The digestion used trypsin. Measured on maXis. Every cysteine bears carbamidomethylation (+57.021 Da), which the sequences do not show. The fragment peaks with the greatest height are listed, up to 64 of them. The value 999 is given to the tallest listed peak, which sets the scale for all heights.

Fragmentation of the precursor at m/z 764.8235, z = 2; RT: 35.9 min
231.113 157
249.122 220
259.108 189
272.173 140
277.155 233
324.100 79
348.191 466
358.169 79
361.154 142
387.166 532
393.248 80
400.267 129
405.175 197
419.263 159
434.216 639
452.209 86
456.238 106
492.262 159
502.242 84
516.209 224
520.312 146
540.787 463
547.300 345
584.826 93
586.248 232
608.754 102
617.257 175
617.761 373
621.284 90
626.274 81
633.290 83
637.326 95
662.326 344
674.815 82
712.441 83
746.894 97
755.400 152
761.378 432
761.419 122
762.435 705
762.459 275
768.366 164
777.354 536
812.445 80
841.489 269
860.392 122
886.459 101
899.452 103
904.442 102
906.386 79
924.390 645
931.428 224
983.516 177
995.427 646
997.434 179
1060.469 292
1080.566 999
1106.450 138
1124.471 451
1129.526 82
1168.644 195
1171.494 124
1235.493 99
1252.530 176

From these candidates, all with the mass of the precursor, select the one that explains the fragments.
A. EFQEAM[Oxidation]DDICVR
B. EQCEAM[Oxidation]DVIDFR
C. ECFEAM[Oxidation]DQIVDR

A, sequence EFQEAM[Oxidation]DDICVR. Looking at matched b and y ions, we get 9 for A, 0 for B and 0 for C.

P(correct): 0.99
Interpreted peaks: 249.122 is a2, 259.108 is b2-H2O, 387.166 is b3-H2O, 405.175 is b3, 434.216 is y3, 516.209 is b4-H2O, 547.300 is y4, 617.761 is y10-H2O^2+, 662.326 is y5, 777.354 is y6, 860.392 is y7-CH4SO, 906.386 is y7-H2O, 924.390 is y7, 931.428 is y8-CH4SO, 995.427 is y8, 1060.469 is y9-CH4SO, 1106.450 is y9-H2O, 1124.471 is y9, 1235.493 is y10-NH3, 1252.530 is y10